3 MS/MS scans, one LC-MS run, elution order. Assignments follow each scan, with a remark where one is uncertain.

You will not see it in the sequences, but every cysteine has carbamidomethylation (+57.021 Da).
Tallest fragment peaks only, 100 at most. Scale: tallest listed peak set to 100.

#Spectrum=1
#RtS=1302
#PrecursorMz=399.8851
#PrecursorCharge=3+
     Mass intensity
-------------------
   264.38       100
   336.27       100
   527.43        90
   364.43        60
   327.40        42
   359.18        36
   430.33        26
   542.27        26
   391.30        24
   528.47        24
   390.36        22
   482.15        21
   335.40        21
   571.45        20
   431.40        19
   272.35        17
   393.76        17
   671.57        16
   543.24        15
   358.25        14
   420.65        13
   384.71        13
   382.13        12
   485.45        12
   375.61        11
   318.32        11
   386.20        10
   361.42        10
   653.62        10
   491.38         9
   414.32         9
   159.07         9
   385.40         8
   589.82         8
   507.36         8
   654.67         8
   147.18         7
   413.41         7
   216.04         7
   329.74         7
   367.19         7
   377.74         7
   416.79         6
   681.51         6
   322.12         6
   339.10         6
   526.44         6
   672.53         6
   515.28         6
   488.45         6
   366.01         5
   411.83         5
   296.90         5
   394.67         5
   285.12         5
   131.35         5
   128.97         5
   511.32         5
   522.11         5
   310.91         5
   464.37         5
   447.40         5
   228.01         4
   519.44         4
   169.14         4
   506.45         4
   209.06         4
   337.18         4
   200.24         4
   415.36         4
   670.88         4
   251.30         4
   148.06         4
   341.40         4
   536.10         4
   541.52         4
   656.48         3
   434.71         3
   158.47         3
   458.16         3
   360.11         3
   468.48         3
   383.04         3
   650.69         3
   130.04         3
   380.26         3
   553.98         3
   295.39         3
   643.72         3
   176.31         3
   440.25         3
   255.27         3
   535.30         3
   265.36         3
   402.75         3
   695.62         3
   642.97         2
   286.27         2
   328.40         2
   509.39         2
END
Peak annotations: no assignments
Best match: unknown

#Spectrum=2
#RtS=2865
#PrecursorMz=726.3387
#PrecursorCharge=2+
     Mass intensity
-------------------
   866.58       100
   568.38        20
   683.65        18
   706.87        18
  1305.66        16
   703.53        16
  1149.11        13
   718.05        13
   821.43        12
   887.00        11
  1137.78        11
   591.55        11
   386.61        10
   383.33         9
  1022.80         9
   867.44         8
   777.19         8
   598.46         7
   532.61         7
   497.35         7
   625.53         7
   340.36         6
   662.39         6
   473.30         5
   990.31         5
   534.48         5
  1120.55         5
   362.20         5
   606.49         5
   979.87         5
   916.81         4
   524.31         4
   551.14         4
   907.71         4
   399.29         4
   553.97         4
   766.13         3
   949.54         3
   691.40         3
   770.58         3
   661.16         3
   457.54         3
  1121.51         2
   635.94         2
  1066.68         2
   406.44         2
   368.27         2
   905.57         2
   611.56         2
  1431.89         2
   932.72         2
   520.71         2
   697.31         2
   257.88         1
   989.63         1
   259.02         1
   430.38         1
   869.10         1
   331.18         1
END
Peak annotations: 866.58 -> y8 | 1066.68 -> y10 +SI | 1137.78 -> y11 +A | 386.61 -> b4 | 473.30 -> b5 +S | 683.65 -> b7 +IP | 1305.66 -> b13 | 368.27 -> b4-H2O | 568.38 -> b6-H2O | 770.58 -> a8 | 867.44 -> y8 M+1
Best match: NAEASIPDAYDASK
Confidence: likely, 80%

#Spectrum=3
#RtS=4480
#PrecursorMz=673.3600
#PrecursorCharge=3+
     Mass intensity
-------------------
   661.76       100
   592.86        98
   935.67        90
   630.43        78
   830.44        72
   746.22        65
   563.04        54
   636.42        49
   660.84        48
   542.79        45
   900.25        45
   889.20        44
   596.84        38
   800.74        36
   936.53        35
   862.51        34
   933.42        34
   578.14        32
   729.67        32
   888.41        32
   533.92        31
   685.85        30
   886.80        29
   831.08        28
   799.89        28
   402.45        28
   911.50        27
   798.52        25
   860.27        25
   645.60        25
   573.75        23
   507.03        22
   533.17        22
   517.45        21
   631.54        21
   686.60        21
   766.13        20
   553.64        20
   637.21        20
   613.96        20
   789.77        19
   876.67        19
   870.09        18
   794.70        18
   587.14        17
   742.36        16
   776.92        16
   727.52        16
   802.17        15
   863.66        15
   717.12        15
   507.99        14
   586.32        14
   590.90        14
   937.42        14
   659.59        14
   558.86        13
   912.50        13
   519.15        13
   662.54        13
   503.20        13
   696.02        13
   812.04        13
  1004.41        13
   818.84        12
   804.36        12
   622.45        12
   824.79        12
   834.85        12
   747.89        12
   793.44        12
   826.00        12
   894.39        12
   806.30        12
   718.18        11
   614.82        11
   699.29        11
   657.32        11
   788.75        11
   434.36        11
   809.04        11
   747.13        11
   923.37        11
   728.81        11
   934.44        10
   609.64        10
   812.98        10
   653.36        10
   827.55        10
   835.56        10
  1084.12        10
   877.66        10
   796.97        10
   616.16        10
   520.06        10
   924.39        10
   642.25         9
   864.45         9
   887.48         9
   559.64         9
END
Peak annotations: 630.43 -> y6 | 729.67 -> y7 +V | 542.79 -> y10++ +AHF | 660.84 -> y12++ +HV | 746.22 -> y14++ +GI | 888.41 -> y17++ +GPM | 835.56 -> b8 | 645.60 -> b12++ | 809.04 -> b15++ +VID | 631.54 -> y6 M+1
Best match: ELGPMGIHVAHFVIDGAVR
Confidence: very likely, 90%

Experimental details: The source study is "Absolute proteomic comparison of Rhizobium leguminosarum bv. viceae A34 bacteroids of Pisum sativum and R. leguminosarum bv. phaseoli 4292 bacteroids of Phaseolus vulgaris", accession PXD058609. Bacteroid proteomes of near isogenic Rhizobium leguminosarum strains were compared between pea nodules (bv. viciae A34) and common bean nodules (bv. phaseoli 4292). Absolute protein abundance was measured with a Hi3 spike-in standard, using three biological replicates each run three times. Recorded for this sample: material: root nodule bacteroids. The protease used was trypsin. For these measurements the instrument was LTQ Orbitrap and fragmentation was done by CID. Low-resolution MS/MS; allow 0.5 m/z on fragment masses.